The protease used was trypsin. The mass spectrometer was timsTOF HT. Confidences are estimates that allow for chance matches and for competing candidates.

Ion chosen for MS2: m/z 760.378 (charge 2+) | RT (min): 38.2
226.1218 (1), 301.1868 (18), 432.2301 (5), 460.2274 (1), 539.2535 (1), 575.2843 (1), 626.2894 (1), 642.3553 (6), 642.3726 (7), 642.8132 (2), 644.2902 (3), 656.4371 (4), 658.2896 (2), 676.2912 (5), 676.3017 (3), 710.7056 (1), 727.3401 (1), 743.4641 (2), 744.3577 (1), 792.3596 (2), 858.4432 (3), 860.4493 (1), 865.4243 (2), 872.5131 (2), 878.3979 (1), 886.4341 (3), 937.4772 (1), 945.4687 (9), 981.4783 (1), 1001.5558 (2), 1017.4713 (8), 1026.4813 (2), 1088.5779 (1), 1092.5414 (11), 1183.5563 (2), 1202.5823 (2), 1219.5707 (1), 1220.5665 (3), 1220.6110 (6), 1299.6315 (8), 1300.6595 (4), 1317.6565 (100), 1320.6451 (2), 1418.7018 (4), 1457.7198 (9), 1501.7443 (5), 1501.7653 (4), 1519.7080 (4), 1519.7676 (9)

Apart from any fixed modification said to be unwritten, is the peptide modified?
Modifications to report: none.

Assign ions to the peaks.
m/z 226.1218: int PQ
m/z 301.1868: y3
m/z 432.2301: y4
m/z 575.2843: b5
m/z 642.3726: y6
m/z 858.4432: y8
m/z 878.3979: b8
m/z 945.4687: y9
m/z 1092.5414: y10
m/z 1202.5823: y11-18
m/z 1219.5707: b11
m/z 1220.6110: y11
m/z 1299.6315: y12-18
m/z 1317.6565: y12
m/z 1418.7018: y13

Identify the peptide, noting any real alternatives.
- TTPQFSTDPIMPGK - 0.99